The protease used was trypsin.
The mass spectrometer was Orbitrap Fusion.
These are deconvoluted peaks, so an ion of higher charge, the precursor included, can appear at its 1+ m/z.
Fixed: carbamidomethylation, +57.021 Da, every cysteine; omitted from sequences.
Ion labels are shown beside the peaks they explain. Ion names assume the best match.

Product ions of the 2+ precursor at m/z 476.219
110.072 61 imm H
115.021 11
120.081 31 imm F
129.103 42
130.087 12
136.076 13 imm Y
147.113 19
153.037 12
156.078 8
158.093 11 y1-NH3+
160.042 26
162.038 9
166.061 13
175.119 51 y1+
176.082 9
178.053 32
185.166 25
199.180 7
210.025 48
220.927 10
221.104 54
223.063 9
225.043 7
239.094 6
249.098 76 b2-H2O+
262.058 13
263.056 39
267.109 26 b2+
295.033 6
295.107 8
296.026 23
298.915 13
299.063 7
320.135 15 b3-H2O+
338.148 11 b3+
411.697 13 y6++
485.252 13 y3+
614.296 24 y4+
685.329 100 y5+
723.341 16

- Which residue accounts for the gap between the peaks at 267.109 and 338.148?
  It works out to 71.039, which fits alanine (A) (residue mass 71.037).

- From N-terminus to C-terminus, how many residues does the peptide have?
  The peptide has 7 residues.

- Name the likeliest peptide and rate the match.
  EHAEYFR 0.99